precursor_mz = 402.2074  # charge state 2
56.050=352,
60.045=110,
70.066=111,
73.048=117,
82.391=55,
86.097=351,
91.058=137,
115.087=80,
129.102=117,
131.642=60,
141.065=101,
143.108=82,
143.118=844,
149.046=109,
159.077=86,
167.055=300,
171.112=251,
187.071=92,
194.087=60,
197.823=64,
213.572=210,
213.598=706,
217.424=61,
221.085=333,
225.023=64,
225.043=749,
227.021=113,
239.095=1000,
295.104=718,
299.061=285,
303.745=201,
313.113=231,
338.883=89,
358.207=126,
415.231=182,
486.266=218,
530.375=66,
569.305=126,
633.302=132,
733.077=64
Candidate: GLM(ox)AGPGGK (99%)
PTMs: oxidation on M3
Molecular formula: C33H58N10O11S
Theoretical neutral mass: 802.4007 Da
Precursor mass error: -0.6 ppm
Explained intensity: 27%
Bond coverage: 4 of 8
Neutral mass: 802.400 Da
Assigned peaks:
56.050=352 <?>,
60.045=110 <?>,
70.066=111 <imm. P>,
73.048=117 <?>,
82.391=55 <?>,
86.097=351 <imm. L/I>,
91.058=137 <?>,
115.087=80 <?>,
129.102=117 <y1-H2O>,
131.642=60 <?>,
141.065=101 <?>,
143.108=82 <?>,
143.118=844 <a2>,
149.046=109 <?>,
159.077=86 <?>,
167.055=300 <?>,
171.112=251 <b2>,
187.071=92 <?>,
194.087=60 <?>,
197.823=64 <?>,
213.572=210 <?>,
213.598=706 <?>,
217.424=61 <?>,
221.085=333 <?>,
225.023=64 <?>,
225.043=749 <?>,
227.021=113 <?>,
239.095=1000 <?>,
295.104=718 <?>,
299.061=285 <?>,
303.745=201 <?>,
313.113=231 <?>,
338.883=89 <?>,
358.207=126 <y4>,
415.231=182 <y5>,
486.266=218 <y6>,
530.375=66 <?>,
569.305=126 <y7-CH4SO>,
633.302=132 <y7>,
733.077=64 <?>

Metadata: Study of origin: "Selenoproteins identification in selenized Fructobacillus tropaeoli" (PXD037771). Sampled organism(s): Fructobacillus tropaeoli. Conditions of this sample: strain: CRL 2034; material: cell-free extract; medium: MRSf; time: 24 h growth; extract: size-exclusion chromatography selenium peak fraction, trypsin digest. Protein cleavage by trypsin. Acquisition: HCD on Q Exactive HF.